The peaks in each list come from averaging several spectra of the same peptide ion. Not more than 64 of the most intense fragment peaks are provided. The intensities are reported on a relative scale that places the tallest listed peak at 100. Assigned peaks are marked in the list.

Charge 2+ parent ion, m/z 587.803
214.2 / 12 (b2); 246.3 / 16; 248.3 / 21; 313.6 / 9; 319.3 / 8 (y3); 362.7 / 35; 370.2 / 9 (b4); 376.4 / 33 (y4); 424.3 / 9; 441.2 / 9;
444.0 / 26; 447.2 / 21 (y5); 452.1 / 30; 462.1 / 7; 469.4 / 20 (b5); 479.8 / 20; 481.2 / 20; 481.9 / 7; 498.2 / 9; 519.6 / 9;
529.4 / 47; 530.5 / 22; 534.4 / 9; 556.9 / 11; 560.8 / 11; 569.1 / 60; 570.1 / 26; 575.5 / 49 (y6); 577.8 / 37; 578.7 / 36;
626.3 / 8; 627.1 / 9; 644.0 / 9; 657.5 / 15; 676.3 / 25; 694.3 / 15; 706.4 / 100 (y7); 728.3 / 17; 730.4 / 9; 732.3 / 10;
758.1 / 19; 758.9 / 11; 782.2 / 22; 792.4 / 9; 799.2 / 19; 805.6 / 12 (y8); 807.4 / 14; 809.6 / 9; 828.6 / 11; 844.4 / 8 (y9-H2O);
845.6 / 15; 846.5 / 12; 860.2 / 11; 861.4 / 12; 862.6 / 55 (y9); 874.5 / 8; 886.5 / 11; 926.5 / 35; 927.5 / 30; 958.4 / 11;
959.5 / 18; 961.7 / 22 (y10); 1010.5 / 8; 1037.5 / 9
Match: VNVGVMQAGSGR - near certain, 99%
Modified residues: none; Formula: C47H83N17O16S; Intensity explained: 28%; Bond coverage: 8 of 11; From protein: p-aminobenzoyl-glutamate hydrolase subunit A (abgA, P77357); Location: 276-287; Species: Escherichia coli; Order taken from the database: V1-N2, S10-R12

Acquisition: Species sampled: Escherichia coli. Fragmentation technique: CID. Low-resolution MS/MS; allow 0.5 m/z on fragment masses.